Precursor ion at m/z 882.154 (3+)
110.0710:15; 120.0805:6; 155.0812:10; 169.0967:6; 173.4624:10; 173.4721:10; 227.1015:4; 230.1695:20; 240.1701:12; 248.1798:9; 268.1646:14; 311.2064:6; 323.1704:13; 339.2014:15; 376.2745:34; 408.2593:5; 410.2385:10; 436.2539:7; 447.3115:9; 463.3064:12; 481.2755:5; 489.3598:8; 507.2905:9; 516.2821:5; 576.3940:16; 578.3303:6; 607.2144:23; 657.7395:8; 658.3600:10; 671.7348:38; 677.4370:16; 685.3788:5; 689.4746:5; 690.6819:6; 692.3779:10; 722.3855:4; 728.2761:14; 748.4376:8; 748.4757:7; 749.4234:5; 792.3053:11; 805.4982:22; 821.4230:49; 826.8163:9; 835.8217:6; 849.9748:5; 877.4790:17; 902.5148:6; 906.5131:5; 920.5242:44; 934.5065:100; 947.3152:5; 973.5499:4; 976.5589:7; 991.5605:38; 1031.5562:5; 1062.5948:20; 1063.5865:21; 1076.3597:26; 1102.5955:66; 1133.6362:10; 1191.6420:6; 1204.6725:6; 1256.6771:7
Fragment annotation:
m/z 376.2745: y1
m/z 489.3598: y2
m/z 576.3940: y3
m/z 677.4370: y4
m/z 748.4757: y5
m/z 805.4982: y6
m/z 920.5242: y7
m/z 991.5605: y8
m/z 1062.5948: y9
m/z 1133.6362: y10
m/z 1204.6725: y11
m/z 692.3779: b4
m/z 821.4230: b5
m/z 934.5065: b6
m/z 1031.5562: b7
m/z 1102.5955: b8
m/z 1256.6771: b10
m/z 902.5148: y7-H2O
m/z 973.5499: y8-H2O
m/z 906.5131: a6
m/z 155.0812: int(PG)
m/z 169.0967: int(PA)
m/z 268.1646: int(PGI)
m/z 323.1704: int(PAPG)
m/z 339.2014: int(APGI)
m/z 410.2385: int(PGIAA)
m/z 436.2539: int(PAPGI)
m/z 481.2755: int(PGIAAA)
m/z 507.2905: int(PAPGIA)
m/z 120.0805: F immonium
m/z 230.1695: cleaved tag
Top hit: [TMT6plex]-DFTVEIPAPGIAAAAAN[Deamidated]GATSLK[TMT6plex]
How sure: near certain, 99%
Close rivals: -
PTMs: a TMT 6/10/11-plex tag on the N-terminus, deamidation on N17 and a TMT 6/10/11-plex tag on K23; Matched intensity: 63%; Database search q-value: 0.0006; Measured neutral mass: 2643.440 Da; Order not shown by the fragments: D1-V4, P9-G10, I11-A12

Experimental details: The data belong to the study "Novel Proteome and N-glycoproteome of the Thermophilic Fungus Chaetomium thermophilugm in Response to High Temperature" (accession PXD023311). The sample was prepared from Thermochaetoides thermophila. Mycelium ground in liquid nitrogen, phenol extraction, trypsin digestion, TMT-10plex labelling, high-pH reversed-phase fractionation; HILIC glycopeptide enrichment with PNGase F deglycosylation; nanoLC-MS/MS data-dependent acquisition on Orbitrap. Recorded for this sample: strain: CGMCC 3.17990; material: mycelium; medium: CCM medium; time: 3 days growth; temperature: 30, 50 and 55 °C mixed in one TMT set; fraction: 3. Digestion: trypsin. Spectra were recorded on Q Exactive Plus using HCD fragmentation.